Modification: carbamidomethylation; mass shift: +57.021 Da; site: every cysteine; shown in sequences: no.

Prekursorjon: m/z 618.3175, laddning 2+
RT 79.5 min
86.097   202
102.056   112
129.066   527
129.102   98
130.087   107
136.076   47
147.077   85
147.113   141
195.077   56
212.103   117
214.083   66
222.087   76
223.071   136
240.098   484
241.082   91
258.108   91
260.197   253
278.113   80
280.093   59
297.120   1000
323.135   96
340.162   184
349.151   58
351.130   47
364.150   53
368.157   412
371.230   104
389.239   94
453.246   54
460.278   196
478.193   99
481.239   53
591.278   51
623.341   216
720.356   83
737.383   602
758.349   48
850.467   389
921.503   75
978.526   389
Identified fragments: 147.11 y1 +K | 260.20 y2 +L | 389.24 y3 +E | 460.28 y4 +A | 623.34 y5 +Y | 737.38 y6 +N | 850.47 y7 +I | 921.50 y8 +A | 978.53 y9 +G | 258.11 b2 +EQ | 129.10 y1-H2O | 130.09 y1-NH3 | 371.23 y3-H2O | 720.36 y6-NH3 | 240.10 b2-H2O | 241.08 b2-NH3 | 297.12 b3-H2O | 368.16 b4-H2O | 481.24 b5-H2O | 758.35 b7-H2O | 102.06 a1 | 129.07 GA internal | 278.11 NY internal | 349.15 NYA internal | 364.15 YAE internal | 478.19 NYAE internal | 86.10 Imm-L/I | 136.08 Imm-Y
Call: EQGAINYAELK
Probability: 99%
Modified residues: none | Formula: C54H86N14O19 | Calculated mass: 1234.6194 Da | Explained intensity: 86% | Bonds covered: 9 of 10 | From protein: Tol-Pal system protein TolB (tolB, Q9ZK86) | Position in protein: 70-80 | Taxon: Helicobacter pylori

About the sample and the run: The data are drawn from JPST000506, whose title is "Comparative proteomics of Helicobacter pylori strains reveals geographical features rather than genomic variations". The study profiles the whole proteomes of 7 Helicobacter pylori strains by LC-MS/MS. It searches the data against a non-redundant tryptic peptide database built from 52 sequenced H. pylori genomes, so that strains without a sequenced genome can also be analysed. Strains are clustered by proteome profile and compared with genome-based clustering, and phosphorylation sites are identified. Experimental condition: organism: Helicobacter pylori. Digestion was done with trypsin.